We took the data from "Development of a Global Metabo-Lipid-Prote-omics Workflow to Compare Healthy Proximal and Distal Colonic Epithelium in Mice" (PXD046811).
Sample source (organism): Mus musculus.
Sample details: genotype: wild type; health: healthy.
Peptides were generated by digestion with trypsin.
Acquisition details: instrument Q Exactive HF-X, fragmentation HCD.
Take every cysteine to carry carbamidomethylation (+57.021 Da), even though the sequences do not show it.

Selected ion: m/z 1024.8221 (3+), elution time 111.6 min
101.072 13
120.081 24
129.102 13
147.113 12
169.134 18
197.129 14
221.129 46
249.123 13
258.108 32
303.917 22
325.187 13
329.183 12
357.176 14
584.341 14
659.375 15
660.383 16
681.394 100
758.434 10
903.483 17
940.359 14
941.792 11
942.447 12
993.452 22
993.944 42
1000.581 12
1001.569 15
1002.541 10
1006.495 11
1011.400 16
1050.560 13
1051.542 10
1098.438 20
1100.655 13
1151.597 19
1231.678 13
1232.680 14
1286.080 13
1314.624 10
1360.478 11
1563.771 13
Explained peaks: y1 +K at 147.11; y7 at 940.36; y8 +A at 1011.40; y9 +S at 1098.44; y1-H2O at 129.10; imm Q at 101.07; imm F at 120.08
Likeliest peptide: EAFQEALAAAGDKLVVVDFSATW[Dioxidation]CGPCK
P(correct): 25%
Lower-ranked matches: anything else (75%)
Neutral mass: 3071.444 Da